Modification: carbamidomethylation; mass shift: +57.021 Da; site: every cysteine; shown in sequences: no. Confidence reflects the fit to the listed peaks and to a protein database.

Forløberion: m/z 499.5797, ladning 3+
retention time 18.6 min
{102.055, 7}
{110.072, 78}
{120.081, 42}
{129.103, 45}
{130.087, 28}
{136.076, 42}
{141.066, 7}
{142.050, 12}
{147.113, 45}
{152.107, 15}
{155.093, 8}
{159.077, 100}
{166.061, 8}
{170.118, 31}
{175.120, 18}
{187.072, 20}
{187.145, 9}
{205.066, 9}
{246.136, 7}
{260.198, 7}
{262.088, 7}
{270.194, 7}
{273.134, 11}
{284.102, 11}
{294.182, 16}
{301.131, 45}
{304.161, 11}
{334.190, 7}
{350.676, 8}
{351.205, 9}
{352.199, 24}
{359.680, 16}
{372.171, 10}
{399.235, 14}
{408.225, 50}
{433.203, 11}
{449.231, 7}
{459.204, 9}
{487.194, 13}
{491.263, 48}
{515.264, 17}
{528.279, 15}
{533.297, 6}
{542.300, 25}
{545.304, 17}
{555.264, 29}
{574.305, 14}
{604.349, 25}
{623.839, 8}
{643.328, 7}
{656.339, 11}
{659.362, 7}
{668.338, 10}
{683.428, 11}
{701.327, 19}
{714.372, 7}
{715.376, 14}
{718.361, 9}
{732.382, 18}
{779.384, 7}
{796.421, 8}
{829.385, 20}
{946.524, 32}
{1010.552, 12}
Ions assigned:
147.113	y1
294.182	y2
351.205	y3
408.225	y4
555.264	y5
574.305	y9^2
187.072	b2
487.194	b4
701.327	b5
829.385	b6
129.103	y1-H2O
130.087	y1-NH3
491.263	y5-CH4SO
604.349	y6-CH4SO
779.384	y7-NH3
542.300	y9-CH4SO^2
159.077	a2
205.066	internal-M(+15.99)G
262.088	internal-M(+15.99)GG
273.134	internal-YH-CO
301.131	internal-YH
352.199	internal-HK(+86.04)
372.171	internal-AYH
515.264	internal-YHK(+86.04)
110.072	imm(H)
120.081	imm(F)
136.076	imm(Y)
Peptide call: DAYHK(+86.04)QIM(+15.99)GGFK, very likely
Molecular formula: C67H101N17O20S | Mass error: +2.9 ppm | Intensity explained: 65% | Order taken from the database: D1-A2

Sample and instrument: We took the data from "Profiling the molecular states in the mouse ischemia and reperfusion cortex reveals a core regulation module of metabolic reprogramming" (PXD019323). This one is from Mus musculus. Enzyme used for proteolysis: trypsin. The instrument in this experiment was Q Exactive Plus; ions were fragmented by HCD.